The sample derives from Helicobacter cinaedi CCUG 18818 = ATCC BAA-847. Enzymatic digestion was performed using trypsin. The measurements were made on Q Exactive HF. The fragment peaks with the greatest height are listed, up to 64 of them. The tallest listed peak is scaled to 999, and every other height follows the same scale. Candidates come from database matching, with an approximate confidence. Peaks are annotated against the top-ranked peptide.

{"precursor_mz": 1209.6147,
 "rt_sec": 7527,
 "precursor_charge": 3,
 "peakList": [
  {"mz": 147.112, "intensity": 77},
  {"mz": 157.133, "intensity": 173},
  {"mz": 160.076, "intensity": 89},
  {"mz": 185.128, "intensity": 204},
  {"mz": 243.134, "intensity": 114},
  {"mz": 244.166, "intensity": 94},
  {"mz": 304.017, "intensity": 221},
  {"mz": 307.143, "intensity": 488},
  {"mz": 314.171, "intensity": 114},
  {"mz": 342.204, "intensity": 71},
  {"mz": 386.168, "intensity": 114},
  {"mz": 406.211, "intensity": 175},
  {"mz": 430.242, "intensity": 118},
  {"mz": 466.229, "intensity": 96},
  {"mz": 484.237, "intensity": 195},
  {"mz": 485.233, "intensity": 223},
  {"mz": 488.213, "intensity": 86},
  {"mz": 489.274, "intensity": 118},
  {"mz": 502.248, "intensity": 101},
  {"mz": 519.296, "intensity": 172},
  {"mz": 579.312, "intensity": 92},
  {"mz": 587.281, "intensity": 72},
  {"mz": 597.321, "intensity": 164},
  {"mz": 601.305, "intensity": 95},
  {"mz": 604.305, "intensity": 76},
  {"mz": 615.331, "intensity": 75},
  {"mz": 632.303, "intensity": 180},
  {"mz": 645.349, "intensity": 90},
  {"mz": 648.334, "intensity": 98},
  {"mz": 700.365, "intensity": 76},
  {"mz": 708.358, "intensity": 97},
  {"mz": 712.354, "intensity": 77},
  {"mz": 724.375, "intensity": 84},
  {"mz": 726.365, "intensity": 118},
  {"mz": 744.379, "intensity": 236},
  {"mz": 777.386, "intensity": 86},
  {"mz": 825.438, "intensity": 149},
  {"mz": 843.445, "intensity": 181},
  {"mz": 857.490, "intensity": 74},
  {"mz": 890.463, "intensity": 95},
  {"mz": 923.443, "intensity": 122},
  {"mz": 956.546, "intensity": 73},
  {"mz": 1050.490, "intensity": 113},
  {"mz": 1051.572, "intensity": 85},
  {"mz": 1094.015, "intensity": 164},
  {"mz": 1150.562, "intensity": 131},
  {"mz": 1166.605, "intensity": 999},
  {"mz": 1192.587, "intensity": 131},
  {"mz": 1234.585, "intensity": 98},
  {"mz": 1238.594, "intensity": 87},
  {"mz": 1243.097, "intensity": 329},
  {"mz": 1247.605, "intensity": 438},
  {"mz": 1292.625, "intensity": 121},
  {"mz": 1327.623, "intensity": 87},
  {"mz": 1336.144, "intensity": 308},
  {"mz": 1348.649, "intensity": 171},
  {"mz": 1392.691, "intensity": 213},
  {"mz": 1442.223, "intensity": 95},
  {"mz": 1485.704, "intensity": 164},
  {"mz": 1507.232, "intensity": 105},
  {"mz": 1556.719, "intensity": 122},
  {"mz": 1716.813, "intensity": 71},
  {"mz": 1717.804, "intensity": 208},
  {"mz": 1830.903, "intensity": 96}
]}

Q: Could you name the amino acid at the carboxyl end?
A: Lysine, symbol K.

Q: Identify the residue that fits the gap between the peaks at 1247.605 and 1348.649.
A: With a residue mass of 101.048, threonine (T) matches the gap of 101.044.

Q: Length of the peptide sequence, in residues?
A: 34 residues in total.

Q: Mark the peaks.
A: 307.143: y_2; 1247.605: y_10; 1243.097: y_23++; 1336.144: y_25++; 744.379: b_7; 1392.691: y_26++; 185.128: b_2; 484.237: b_5-H2O; 843.445: b_8; 406.211: y_3; 157.133: a_2; 519.296: y_4; 1348.649: y_11; 597.321: b_6-H2O; 1094.015: y_20++; 1485.704: y_12; 825.438: b_8-H2O; 1292.625: y_24++; 726.365: b_7-H2O; 243.134: int(LE); 314.171: b_3; 1050.490: y_19++; 502.248: b_5; 1234.585: y_23-NH3++; 648.334: y_5; 890.463: y_7; 1442.223: y_27++; 1327.623: y_25-NH3++; 777.386: y_6; 147.112: y_1; 615.331: b_6; 342.204: int(LEV)

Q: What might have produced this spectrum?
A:
- ALESTLEVISVGQLSGAMGNLAHTPMELEELVC(cam)K - 0.99